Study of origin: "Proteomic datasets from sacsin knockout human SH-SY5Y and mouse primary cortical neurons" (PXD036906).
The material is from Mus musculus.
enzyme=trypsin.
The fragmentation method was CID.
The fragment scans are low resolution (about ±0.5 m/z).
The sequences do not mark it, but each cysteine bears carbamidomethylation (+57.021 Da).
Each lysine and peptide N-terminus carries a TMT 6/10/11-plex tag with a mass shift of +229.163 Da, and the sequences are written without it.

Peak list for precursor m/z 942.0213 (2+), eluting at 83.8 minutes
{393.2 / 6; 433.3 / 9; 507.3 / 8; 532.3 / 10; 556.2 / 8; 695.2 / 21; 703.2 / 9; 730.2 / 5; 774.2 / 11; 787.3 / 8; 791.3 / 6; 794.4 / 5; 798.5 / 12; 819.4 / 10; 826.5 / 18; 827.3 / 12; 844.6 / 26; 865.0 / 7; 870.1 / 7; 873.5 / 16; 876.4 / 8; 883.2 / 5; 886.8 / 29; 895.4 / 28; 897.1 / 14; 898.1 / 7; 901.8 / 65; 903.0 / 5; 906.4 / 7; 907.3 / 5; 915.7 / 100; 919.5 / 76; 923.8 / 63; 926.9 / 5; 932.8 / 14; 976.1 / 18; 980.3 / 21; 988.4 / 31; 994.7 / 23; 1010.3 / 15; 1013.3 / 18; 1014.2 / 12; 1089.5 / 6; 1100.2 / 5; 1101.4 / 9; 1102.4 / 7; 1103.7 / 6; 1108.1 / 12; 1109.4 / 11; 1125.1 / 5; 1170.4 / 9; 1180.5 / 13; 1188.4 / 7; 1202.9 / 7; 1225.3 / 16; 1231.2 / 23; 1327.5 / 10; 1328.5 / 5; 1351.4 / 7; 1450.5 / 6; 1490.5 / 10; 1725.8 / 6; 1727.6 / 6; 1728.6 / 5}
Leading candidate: YYFAVDTVYVGK, 0.99
Mods: only the fixed ones
Calculated monoisotopic mass: 1882.0282 Da
Precursor error: -0.1 ppm
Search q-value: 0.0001
Protein: Protein YIF1B (Yif1b, Q9CX30)
Protein positions: 108-119
Measured neutral mass: 1882.028 Da
Residues the ladder does not order: G11-K12
Peak assignments: 433.3: y_2, 532.3: y_3, 695.2: y_4, 794.4: y_5, 895.4: y_6, 1010.3: y_7, 1109.4: y_8, 1180.5: y_9, 1327.5: y_10, 1490.5: y_11, 393.2: b_1, 556.2: b_2, 703.2: b_3, 774.2: b_4, 873.5: b_5, 988.4: b_6, 1089.5: b_7, 1188.4: b_8, 1351.4: b_9, 1450.5: b_10, 1170.4: b_8-18, 932.8: prec-18^2+, 1328.5: y_10 iso1